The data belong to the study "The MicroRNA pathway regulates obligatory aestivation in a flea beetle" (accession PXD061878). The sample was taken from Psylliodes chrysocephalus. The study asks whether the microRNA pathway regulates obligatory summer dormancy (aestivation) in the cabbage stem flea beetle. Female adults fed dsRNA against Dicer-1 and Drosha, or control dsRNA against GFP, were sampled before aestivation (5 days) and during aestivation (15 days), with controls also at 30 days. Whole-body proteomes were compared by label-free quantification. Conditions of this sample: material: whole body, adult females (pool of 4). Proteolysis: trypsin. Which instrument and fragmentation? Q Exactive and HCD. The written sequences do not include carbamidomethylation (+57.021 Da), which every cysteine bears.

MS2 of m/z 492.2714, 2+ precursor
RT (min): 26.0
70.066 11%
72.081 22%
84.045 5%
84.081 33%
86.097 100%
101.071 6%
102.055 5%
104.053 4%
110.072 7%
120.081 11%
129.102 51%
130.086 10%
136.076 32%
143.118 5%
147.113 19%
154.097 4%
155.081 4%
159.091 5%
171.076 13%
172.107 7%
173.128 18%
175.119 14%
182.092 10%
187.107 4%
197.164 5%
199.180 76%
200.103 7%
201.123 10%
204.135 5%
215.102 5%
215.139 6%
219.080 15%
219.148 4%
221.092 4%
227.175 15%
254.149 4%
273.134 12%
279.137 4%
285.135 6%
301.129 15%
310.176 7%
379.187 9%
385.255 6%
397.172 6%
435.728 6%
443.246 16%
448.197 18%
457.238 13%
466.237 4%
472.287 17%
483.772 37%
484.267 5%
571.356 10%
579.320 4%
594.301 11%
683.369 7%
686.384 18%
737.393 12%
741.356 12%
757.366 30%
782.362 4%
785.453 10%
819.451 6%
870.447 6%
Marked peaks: y1 +K (147.113), y2 +Y (310.176), y4 +HF (594.301), y5 +Y (757.366), y5²⁺ (379.187), y6 +I (870.447), y6²⁺ (435.728), b2 +LI (227.175), y1-H2O (129.102), y1-NH3 (130.086), a2 (199.180), int YH-CO (273.134), int HF (285.135), int YH (301.129), int YHF (448.197), Imm-K-NH3 (84.081), Imm-L/I (86.097), Imm-H (110.072), Imm-F (120.081), Imm-Y (136.076)
Peptide: LIYHFYK
Confidence: secure, 99%
Matched intensity: 55% | Organism: Psylliodes chrysocephalus | Precursor neutral mass: 982.528 Da